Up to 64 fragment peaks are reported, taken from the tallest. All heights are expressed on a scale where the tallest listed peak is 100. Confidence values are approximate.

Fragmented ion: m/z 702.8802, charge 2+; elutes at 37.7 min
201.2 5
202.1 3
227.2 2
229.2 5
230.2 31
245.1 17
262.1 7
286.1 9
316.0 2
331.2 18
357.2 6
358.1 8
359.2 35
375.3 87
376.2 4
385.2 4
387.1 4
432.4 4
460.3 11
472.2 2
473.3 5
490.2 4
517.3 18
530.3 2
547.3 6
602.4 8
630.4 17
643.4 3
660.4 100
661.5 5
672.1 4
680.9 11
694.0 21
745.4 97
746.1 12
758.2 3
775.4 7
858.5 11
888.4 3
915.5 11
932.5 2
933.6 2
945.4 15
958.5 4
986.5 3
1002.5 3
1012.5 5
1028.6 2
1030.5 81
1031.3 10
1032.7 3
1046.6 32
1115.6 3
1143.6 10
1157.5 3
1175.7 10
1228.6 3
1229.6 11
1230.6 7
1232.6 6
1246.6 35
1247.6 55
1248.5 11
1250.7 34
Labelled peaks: y6 (660.4) | b5 (745.4) | y3 (375.3) | b8 (1030.5) | b1 (359.2) | y10 (1046.6) | precursor-H2O^2+ (694.0) | a1 (331.2) | b3 (517.3) | y2-NH3 (245.1) | b4 (630.4) | y9 (945.4) | b2 (460.3) | b7 (915.5) | b6 (858.5) | b9 (1143.6) | a4 (602.4) | y3-NH3 (358.1) | y7 (775.4) | y2 (262.1) | y3-H2O (357.2) | y5 (547.3) | y6 iso1 (661.5) | b8-H2O (1012.5) | a2 (432.4) | y3 iso1 (376.2) | y4 (490.2) | y8 (888.4) | y6-NH3 (643.4) | a9 (1115.6) | a8 (1002.5) | y5-NH3 (530.3) | y4-H2O (472.2) | y10-H2O (1028.6)
Best hit: [+229.1629]-ETGLDLGDLSR
Estimated probability: 0.99
Modified residues: a TMT 6/10/11-plex tag on the N-terminus
Molecular formula: C56[13C]4H102N15[15N]O22
Error: -0.0 ppm
Share of listed intensity explained: 69%
Cleavages seen: 9 of 10
Protein's organism: Mus musculus
Neutral mass: 1403.746 Da
Order taken from the database: S10-R11

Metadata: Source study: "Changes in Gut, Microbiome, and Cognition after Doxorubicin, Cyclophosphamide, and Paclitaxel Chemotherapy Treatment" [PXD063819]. Sample from Mus musculus. Proteolysis was carried out with trypsin. Spectrometer: Orbitrap Eclipse. Fragment masses are of low resolution, good to about 0.5 m/z.